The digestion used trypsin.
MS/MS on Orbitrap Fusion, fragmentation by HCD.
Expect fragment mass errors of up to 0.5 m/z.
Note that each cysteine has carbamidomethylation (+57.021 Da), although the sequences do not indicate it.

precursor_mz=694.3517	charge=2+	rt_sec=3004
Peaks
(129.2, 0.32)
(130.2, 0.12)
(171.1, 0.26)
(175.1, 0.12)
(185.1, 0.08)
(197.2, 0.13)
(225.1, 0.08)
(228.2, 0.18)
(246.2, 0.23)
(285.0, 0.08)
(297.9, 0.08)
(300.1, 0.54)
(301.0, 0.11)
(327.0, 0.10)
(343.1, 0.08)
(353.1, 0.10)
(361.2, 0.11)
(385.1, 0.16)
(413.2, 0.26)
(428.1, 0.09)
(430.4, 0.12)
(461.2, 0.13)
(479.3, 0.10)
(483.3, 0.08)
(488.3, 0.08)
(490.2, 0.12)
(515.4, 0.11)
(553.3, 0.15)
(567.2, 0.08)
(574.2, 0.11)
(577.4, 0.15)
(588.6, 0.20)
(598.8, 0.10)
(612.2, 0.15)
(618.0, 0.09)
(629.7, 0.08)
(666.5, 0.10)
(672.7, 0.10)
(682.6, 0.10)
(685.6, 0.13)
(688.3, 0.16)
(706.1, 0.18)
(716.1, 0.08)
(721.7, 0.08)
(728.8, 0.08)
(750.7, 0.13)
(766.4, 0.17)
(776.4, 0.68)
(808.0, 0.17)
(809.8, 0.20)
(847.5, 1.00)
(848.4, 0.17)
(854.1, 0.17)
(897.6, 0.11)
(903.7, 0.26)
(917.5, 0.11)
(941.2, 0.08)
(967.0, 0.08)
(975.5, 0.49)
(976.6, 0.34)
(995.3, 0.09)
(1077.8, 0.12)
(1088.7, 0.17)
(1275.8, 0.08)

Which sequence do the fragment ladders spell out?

Precursor m/z 694.3517, charge 2+, neutral mass 1386.689 Da.

The y ions, taken from the C-terminus, build up from water plus a proton (19.018):
y1 175.1: +156.1 = R
y2 361.2: +186.1 = W
y3 490.2: +129.0 = E
y4 577.4: +87.2 = S
y6 776.4: +199.0 = possibly A + K/Q
y7 847.5: +71.1 = A
y8 975.5: +128.0 = K/Q
Mass difference, last y ion to MH+: 412.2 = a gap, not read here

b series, N-terminal residue first, counted from a proton (1.007):
b2 171.1: +170.1 = possibly A + V, or G + L/I
b3 300.1: +129.0 = E
b4 413.2: +113.1 = L/I
b6 612.2: +199.0 = possibly A + K/Q

These singly charged ions give only part of the sequence: [170.1]EL(K/Q)A[199.0]SEWR. L is written for L/I.

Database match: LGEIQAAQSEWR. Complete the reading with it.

Gap 170.1 -> LG (170.106)
Gap 199.0 -> AQ (199.096)
Peptide mass: 1386.689 Da (calculated).

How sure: 99%
Identified fragments: y7 at 847.5, y6 at 776.4, b3 at 300.1, y8 at 975.5, y8 isotope at 976.6, b4 at 413.2, b2 at 171.1, y7 isotope at 848.4, y5-NH3 at 688.3, y4 at 577.4, b6 at 612.2, prec-H2O^2 at 685.6, y1 at 175.1, y3 at 490.2, y2 at 361.2, y2-H2O at 343.1, y8^2 at 488.3